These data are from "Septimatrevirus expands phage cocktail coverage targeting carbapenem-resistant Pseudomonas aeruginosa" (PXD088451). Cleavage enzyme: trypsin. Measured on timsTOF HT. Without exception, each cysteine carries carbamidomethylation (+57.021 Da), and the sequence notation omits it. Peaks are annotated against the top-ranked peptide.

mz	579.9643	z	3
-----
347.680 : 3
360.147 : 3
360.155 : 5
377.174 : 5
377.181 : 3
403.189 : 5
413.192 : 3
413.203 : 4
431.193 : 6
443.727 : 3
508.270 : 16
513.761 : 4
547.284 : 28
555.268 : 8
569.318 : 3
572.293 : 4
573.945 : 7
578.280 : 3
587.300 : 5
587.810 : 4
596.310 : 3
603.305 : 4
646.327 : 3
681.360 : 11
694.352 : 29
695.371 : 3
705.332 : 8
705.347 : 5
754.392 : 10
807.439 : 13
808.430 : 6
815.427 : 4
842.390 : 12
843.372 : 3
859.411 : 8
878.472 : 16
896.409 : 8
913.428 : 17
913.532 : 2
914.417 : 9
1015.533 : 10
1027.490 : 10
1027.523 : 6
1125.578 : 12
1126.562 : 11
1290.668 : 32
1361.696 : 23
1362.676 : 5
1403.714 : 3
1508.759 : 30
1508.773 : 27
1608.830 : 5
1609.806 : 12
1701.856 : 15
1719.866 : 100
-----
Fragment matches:
* 347.68 = y6^2
* 360.16 = b3-NH3
* 377.18 = b3
* 413.19 = int FQH
* 431.19 = b4-NH3
* 508.27 = y9^2
* 513.76 = b9-H2O^2
* 547.28 = y5
* 572.29 = y10^2
* 587.30 = b10-H2O^2
* 596.31 = b10^2
* 681.36 = b12^2
* 694.35 = y6
* 705.33 = b6-H2O
* 807.44 = y7
* 842.39 = b7-H2O
* 843.37 = b7-NH3
* 878.47 = y8
* 913.43 = b8-H2O
* 914.42 = b8-NH3
* 1015.53 = y9
* 1027.49 = b9-NH3
* 1125.58 = y10-H2O
* 1126.56 = y10-NH3
* 1290.67 = y11
* 1361.70 = b12
* 1508.76 = y13
* 1609.81 = y14
Top candidate: QTFAFQHALFGLDSR (confident, 99%)
PTMs: none; Formula: C80H116N22O22; Precursor mass error: +4.4 ppm; Share of listed intensity explained: 56%; Bond coverage: 11 of 14; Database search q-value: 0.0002; Measured neutral mass: 1736.871 Da